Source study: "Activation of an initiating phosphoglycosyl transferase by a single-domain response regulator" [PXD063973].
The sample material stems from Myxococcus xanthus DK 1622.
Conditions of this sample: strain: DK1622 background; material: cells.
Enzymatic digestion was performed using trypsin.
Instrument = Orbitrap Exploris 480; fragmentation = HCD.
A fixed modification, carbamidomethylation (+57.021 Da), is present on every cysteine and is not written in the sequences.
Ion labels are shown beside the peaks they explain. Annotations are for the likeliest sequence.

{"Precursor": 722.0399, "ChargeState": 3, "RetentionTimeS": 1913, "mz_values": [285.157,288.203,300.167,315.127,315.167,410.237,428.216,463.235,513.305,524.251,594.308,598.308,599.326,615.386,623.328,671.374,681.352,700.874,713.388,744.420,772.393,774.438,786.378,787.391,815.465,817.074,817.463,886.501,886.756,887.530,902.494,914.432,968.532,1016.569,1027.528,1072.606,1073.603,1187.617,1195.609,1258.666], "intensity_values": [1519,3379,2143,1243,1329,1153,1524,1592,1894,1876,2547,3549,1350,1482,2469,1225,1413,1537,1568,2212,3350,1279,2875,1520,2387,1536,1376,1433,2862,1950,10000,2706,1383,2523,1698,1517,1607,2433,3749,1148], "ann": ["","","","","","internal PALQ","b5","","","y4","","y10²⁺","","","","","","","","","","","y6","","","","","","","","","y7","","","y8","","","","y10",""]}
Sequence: AEVAGAAASLGAPALQYVDYAR
Est. probability: 0.90
Close rivals: nothing close
Precursor error: +0.8 ppm
Cleavages seen: 6 of 21
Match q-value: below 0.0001
From protein: Non-ribosomal peptide synthase (MXAN_4532, Q1D3S3)
Protein positions: 866-887
Taxon: Myxococcus xanthus
Residues the ladder does not order: A1-G5, A6-A12, P13-A14, Y17-V18, D19-R22